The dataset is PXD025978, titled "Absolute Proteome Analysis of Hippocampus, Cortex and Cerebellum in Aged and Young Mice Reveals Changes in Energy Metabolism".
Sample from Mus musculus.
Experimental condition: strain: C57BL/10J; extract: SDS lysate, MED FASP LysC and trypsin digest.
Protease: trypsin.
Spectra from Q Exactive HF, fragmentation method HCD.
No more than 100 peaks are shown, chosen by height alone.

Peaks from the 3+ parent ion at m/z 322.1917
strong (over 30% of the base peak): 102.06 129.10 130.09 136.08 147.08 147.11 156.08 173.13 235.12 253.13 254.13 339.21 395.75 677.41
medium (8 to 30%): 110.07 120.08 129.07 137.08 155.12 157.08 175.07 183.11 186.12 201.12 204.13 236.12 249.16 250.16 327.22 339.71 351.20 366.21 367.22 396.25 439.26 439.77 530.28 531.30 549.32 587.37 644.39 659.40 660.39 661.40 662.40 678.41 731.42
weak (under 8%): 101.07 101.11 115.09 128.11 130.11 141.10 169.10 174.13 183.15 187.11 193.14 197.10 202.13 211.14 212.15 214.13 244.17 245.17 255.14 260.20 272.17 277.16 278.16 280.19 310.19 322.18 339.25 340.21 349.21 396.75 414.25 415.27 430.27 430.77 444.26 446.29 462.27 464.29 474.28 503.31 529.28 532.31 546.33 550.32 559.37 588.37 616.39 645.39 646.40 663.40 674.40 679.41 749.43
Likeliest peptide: SSIGRLFGK
Posterior probability: 99%
Calculated mass: 963.5502 Da; Precursor error: +3.2 ppm; Intensity explained: 40%; Bonds covered: 7 of 8; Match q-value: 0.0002
Annotation: 101.11 -> imm(K), 120.08 -> imm(F), 129.10 -> y1-H2O, 130.09 -> y1-NH3, 130.11 -> y1-H2O iso1, 147.08 -> a2, 147.11 -> y1, 175.07 -> b2, 186.12 -> y2-H2O, 187.11 -> y2-NH3, 204.13 -> y2, 327.22 -> int IGR, 339.21 -> y6²⁺, 339.71 -> y6²⁺ iso1, 340.21 -> y6²⁺ iso2, 351.20 -> y3, 395.75 -> y7²⁺, 396.25 -> y7²⁺ iso1, 396.75 -> y7²⁺ iso2, 414.25 -> int SIGR, 439.26 -> y8²⁺, 439.77 -> y8²⁺ iso1, 464.29 -> y4, 474.28 -> int GRLF, 660.39 -> y6-NH3, 661.40 -> y6-NH3 iso1, 677.41 -> y6, 678.41 -> y6 iso1, 679.41 -> y6 iso2